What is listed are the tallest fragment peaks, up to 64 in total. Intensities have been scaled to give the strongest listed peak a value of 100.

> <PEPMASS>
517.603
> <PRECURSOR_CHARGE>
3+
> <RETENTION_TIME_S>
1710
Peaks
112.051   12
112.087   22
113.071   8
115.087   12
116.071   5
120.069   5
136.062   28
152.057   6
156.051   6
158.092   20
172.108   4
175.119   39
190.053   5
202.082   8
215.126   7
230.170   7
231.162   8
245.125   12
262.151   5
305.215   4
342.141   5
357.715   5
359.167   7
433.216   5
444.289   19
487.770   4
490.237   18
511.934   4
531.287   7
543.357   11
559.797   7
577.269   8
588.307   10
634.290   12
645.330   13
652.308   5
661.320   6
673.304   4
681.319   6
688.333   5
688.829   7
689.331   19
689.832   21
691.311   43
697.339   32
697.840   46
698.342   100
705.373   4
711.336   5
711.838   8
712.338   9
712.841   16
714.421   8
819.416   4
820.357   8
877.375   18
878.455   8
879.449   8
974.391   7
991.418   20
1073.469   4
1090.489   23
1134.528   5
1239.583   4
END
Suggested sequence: [TMTpro]-RVNGEGGSGGNSR (99%)
PTMs: a TMTpro tag on the N-terminus; Share of listed intensity explained: 44%; Cleavages seen: 12 of 12; Protein: Lysine-specific demethylase RSBN1L (RSBN1L, Q6PCB5); Residues whose order the peaks leave open: none
Ions assigned: y1 at 175.119, y2 at 262.151, y4 at 433.216, y5 at 490.237, y6 at 577.269, y7 at 634.290, y8 at 691.311, y9 at 820.357, y10 at 877.375, y11 at 991.418, y12 at 1090.489, b1++ at 231.162, b7++ at 487.770, b8++ at 531.287, b9++ at 559.797, b10++ at 588.307, b11++ at 645.330, y1-NH3 at 158.092, y2-NH3 at 245.125, y3-NH3 at 359.167, y8-H2O at 673.304, y11-NH3 at 974.391, y12-NH3 at 1073.469, b2-NH3 at 543.357, b4-NH3 at 714.421, b4-NH3++ at 357.715, int. NS at 202.082, imm R-NH3 at 112.087, whole tag at 305.215

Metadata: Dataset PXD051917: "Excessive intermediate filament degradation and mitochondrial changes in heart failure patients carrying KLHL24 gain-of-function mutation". The material is from Homo sapiens. Protease: trypsin. Instrument: Orbitrap Exploris 480 (fragmentation by HCD).